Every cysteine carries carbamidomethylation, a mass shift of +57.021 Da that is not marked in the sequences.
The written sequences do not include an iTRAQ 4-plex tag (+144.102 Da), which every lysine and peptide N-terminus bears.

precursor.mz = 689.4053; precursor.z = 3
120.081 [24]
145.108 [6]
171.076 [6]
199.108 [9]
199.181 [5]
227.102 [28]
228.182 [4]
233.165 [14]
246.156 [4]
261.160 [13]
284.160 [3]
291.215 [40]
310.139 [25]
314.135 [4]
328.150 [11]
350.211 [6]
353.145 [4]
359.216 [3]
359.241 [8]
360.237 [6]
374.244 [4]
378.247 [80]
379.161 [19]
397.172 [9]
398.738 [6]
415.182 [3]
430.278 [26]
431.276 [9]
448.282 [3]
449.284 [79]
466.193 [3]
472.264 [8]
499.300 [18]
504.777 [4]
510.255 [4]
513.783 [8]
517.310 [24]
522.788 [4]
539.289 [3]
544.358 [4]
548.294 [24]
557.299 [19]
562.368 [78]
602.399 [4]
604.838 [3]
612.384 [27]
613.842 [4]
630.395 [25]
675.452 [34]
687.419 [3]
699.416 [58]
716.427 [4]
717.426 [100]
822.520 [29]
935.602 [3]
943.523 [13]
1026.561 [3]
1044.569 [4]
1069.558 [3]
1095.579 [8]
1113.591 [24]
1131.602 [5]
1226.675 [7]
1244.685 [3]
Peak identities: 120.081 = F immonium | 145.108 = tag ion | 199.108 = internal PE-28 | 227.102 = internal PE | 233.165 = internal LF-28 | 246.156 = b1 | 261.160 = internal LF | 291.215 = y1 | 310.139 = internal PET-18 | 314.135 = internal SPE | 328.150 = internal PET | 359.241 = b2 | 360.237 = y2-18 | 374.244 = internal LFI | 378.247 = y2 | 415.182 = internal SPET | 430.278 = b3 | 431.276 = y3-18 | 449.284 = y3 | 499.300 = b4-18 | 517.310 = b4 | 544.358 = y4-18 | 562.368 = y4 | 602.399 = a5 | 612.384 = b5-18 | 630.395 = b5 | 675.452 = y5 | 699.416 = b6-18 | 717.426 = b6 | 822.520 = y6 | 935.602 = y7 | 943.523 = b8 | 1026.561 = b9-18 | 1044.569 = b9 | 1113.591 = b10-18 | 1131.602 = b10 | 1226.675 = b11-18 | 1244.685 = b11
Putative peptide: TLASLSPETSLFIIASK (high, 99%)
PTMs: only the fixed ones
Elemental formula: C89[13C]6H160N20[15N]2O28
Calculated mass: 2065.1914 Da
Precursor error: +1.3 ppm
Backbone bonds with an ion: 15 of 16
Precursor neutral mass: 2065.194 Da

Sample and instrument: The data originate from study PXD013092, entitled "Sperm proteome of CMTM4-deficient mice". Material from Mus musculus was analysed. Sample details: material: sperm; itraq mix: Cmtm4 knockout and wild type. The digestion used trypsin. The spectra were recorded on Q Exactive.